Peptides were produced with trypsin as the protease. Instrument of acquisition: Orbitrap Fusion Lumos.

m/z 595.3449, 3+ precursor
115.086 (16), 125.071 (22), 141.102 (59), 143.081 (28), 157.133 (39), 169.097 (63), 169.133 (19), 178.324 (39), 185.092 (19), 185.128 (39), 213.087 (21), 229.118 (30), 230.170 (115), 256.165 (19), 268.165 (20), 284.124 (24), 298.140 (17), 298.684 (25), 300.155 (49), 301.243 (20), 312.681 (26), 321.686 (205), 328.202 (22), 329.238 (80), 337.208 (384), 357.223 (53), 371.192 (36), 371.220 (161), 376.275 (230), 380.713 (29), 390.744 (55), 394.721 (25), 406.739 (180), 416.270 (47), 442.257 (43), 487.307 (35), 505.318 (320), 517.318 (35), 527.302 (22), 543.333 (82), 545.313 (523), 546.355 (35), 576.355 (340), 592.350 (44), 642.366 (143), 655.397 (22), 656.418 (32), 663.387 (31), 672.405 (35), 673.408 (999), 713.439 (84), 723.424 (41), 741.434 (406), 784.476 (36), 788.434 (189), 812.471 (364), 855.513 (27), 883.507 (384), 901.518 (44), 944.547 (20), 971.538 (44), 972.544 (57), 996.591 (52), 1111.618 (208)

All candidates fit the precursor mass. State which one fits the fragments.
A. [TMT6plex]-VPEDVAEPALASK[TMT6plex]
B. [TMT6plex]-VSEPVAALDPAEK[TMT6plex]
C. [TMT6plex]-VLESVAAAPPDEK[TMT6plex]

B, that is, [TMT6plex]-VSEPVAALDPAEK[TMT6plex]. Tally of matched b and y ions: 3 for A, 17 for B and 3 for C.

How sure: secure
Matched peaks: 376.275 (y1) | 505.318 (y2) | 576.355 (y3) | 673.408 (y4) | 337.208 (y4++) | 788.434 (y5) | 394.721 (y5++) | 901.518 (y6) | 329.238 (b1) | 416.270 (b2) | 545.313 (b3) | 642.366 (b4) | 741.434 (b5) | 812.471 (b6) | 883.507 (b7) | 996.591 (b8) | 1111.618 (b9) | 487.307 (y2-H2O) | 655.397 (y4-H2O) | 328.202 (y4-H2O++) | 442.257 (y6-H2O++) | 527.302 (b3-H2O) | 723.424 (b5-H2O) | 301.243 (a1) | 517.318 (a3) | 713.439 (a5) | 784.476 (a6) | 855.513 (a7) | 115.086 (int. AA-CO) | 141.102 (int. PA-CO) | 143.081 (int. AA) | 157.133 (int. AL-CO) | 169.097 (int. PA) | 185.092 (int. DP-CO) | 185.128 (int. AL) | 213.087 (int. DP) | 229.118 (int. LD) | 256.165 (int. AAL) | 268.165 (int. PVA) | 284.124 (int. DPA) | 298.140 (int. PAE) | 300.155 (int. ALD) | 371.192 (int. AALD) | 230.170 (cleaved tag)